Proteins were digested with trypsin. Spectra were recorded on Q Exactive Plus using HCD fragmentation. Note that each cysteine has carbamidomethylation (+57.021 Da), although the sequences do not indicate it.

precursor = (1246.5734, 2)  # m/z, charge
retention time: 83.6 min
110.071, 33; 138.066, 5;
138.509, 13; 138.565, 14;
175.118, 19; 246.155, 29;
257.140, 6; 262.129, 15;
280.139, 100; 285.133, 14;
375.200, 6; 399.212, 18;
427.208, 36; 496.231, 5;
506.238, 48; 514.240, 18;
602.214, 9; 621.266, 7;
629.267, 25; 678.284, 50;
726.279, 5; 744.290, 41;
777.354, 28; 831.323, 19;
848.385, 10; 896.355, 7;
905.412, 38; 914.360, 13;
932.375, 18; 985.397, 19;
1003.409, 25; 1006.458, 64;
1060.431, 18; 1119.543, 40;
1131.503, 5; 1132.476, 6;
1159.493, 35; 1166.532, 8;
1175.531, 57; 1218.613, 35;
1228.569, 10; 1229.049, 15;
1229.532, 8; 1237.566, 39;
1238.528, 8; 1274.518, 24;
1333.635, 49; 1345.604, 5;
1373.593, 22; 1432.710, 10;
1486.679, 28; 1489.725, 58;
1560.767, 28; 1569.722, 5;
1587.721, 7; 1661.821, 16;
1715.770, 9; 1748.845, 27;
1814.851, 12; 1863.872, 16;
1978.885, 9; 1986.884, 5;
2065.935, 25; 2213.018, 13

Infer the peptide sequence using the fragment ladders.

Neutral precursor mass: 2491.132 Da, from m/z 1246.5734 at charge 2+.

y ions read from the C-terminal end; the starting point is water plus a proton (19.018):
y1 175.118: +156.100 = R
y2 246.155: +71.037 = A
y3 375.200: +129.045 = E
y4 506.238: +131.038 = M
y5 621.266: +115.028 = D
y6 678.284: +57.018 = G
y7 777.354: +99.070 = V
y8 848.385: +71.031 = A
y9 905.412: +57.027 = G
y10 1006.458: +101.046 = T
y11 1119.543: +113.085 = L/I
y12 1218.613: +99.070 = V
y13 1333.635: +115.022 = D
y14 1432.710: +99.075 = V
y15 1489.725: +57.015 = G
y16 1560.767: +71.042 = A
y17 1661.821: +101.054 = T
y18 1748.845: +87.024 = S
y19 1863.872: +115.027 = D
y20 1978.885: +115.013 = D
y21 2065.935: +87.050 = S
From the end of the y ladder to the whole peptide (MH+): 426.20 = a stretch that the mass alone does not identify

Beginning at a proton (1.007), read the b ions from the N-terminus:
b 280.139: +279.132 = a stretch that the mass alone does not identify
b 427.208: +147.069 = F
b 514.240: +87.032 = S
b 629.267: +115.027 = D
b 744.290: +115.023 = D
b 831.323: +87.033 = S
b 932.375: +101.052 = T
b 1003.409: +71.034 = A
b 1060.431: +57.022 = G
b 1159.493: +99.062 = V
b 1274.518: +115.025 = D
b 1373.593: +99.075 = V
b 1486.679: +113.086 = L/I
b 1587.721: +101.042 = T
b 1715.770: +128.049 = a gap consistent with Q, or A + G
b 1814.851: +99.081 = V
b 1986.884: +172.033 = a gap consistent with D + G

The steps fix <279.132>FSDDSTAGVDVLTGAVGDMEAR, where a mass stands for residues that they leave open. Read L as L or I.

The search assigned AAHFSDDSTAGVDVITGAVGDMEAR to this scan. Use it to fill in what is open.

- AAH: calculated 279.133, observed 279.132
The peptide's calculated mass is 2491.129 Da.

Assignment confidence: near certain, 99%
Ions assigned:
| m/z | ion |
|---|---|
| 280.14 | b3 |
| 1006.46 | y10 |
| 1489.73 | y15 |
| 1175.53 | y23 2+ |
| 678.28 | y6 |
| 1333.64 | y13 |
| 506.24 | y4 |
| 744.29 | b7 |
| 1119.54 | y11 |
| 1237.57 | precursor-H2O 2+ |
| 905.41 | y9 |
| 427.21 | b4 |
| 1218.61 | y12 |
| 1159.49 | b12 |
| 110.07 | immonium H |
| 246.16 | y2 |
| 1560.77 | y16 |
| 1486.68 | b15 |
| 777.35 | y7 |
| 1748.85 | y18 |
| 2065.94 | y21 |
| 1003.41 | b10 |
| 629.27 | b6 |
| 1274.52 | b13 |
| 1373.59 | b14 |
| 831.32 | b8 |
| 985.40 | b10-H2O |
| 175.12 | y1 |
| 514.24 | b5 |
| 1060.43 | b11 |
| 932.38 | b9 |
| 399.21 | a4 |
| 1661.82 | y17 |
| 1863.87 | y19 |
| 262.13 | b3-H2O |
| 285.13 | internal HF |
| 914.36 | b9-H2O |
| 1814.85 | b19 |
| 848.39 | y8 |
| 1432.71 | y14 |
| 1715.77 | b18 |
| 1978.89 | y20 |
| 1166.53 | y23-H2O 2+ |
| 621.27 | y5 |
| 1587.72 | b16 |
| 375.20 | y3 |
| 257.14 | internal HF-CO |
| 1986.88 | b21 |
| 496.23 | b5-H2O |
| 1131.50 | a12 |
| 726.28 | b7-H2O |
| 1569.72 | b16-H2O |
| 1345.60 | a14 |